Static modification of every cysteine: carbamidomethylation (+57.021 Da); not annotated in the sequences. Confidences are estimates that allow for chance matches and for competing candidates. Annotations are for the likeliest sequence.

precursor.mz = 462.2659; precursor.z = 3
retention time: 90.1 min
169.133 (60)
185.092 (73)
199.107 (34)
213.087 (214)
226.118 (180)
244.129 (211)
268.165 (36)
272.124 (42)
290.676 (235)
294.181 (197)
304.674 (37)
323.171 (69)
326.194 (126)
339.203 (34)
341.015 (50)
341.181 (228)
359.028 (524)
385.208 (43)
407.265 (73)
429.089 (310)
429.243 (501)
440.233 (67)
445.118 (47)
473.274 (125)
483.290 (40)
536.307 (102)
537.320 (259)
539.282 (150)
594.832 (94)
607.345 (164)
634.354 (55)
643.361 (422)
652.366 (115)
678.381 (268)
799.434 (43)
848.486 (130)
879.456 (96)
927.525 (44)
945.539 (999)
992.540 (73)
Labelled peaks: [(169.133, "a2"), (185.092, "internal PD-CO"), (213.087, "internal PD"), (244.129, "internal DK"), (268.165, "internal PGI"), (272.124, "internal AAE"), (294.181, "y2"), (339.203, "internal PGIA"), (341.181, "internal PDK"), (385.208, "internal IAAE"), (407.265, "y3"), (429.243, "y12^3"), (473.274, "y9^2"), (536.307, "y4"), (537.320, "y10^2"), (539.282, "internal PGIAAE"), (594.832, "y11^2"), (607.345, "y5"), (634.354, "y12-H2O^2"), (643.361, "y12^2"), (678.381, "y6"), (848.486, "y8"), (927.525, "y9-H2O"), (945.539, "y9")]
Sequences that fit:
  VPDKPGIAAEIFK: 0.99
Calculated monoisotopic mass: 1383.7762 Da | Mass error: -0.2 ppm | Source protein: Aspartokinase (lysC, O67221) | Precursor neutral mass: 1383.776 Da

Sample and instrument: The sample derives from Aquifex aeolicus. Cells lysed, total soluble and membrane proteins solubilised in 5% SDS, trypsin digested on S-Trap micro columns; nano-LC C18 (EASY-spray) on Q Exactive Plus, top-10 data-dependent acquisition, Proteome Discoverer/Sequest search. The sample: strain: VF5; material: cells; medium: SME mineral medium with H2/CO2 and thiosulfate; time: late exponential phase; extract: soluble fraction. Proteolysis was carried out with trypsin. Fragmentation mode: HCD.